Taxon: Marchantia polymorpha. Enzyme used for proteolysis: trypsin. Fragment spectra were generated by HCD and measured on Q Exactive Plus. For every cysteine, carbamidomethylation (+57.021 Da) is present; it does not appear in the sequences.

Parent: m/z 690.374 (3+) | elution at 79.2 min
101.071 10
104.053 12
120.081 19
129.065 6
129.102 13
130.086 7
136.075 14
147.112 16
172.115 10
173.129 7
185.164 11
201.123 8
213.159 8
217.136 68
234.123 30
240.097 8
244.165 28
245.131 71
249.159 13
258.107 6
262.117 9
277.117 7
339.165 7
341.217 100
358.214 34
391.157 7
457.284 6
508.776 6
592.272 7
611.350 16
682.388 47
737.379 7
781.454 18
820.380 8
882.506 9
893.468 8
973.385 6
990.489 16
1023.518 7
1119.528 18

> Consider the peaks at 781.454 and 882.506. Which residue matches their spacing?
Observed difference: 101.052. Matching residue: threonine (T). Residue mass: 101.048.

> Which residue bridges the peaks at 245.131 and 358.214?
Peak-to-peak difference 113.083; matches leucine or isoleucine (L/I), residue mass 113.084.

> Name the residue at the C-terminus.
K, that is, lysine.

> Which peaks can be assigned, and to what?
- y1+ +K, 147.112
- y2+ +P, 244.165
- y3+ +P, 341.217
- y6+ +GNV, 611.350
- y7+ +A, 682.388
- y8+ +V, 781.454
- y9+ +T, 882.506
- b2+ +MI, 245.131
- b3+ +I, 358.214
- b4+ +V, 457.284
- y1-H2O+, 129.102
- y1-NH3+, 130.086
- a2+, 217.136
- internal AG-CO, 101.071
- internal AG, 129.065
- internal SI-CO, 173.129
- internal IV-CO, 185.164
- internal SI, 201.123
- internal IV, 213.159
- imm. M, 104.053

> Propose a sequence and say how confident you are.
MIIVGSITGNSNTVAGNVPPK (confidence 99%)
Looks chimeric with: NFEGLDLGQMEK [z=2] - b2+ 262.117, b3+ 391.157, y5+ 592.272, y7+ 820.380, y9+ 990.489, y10+ 1119.528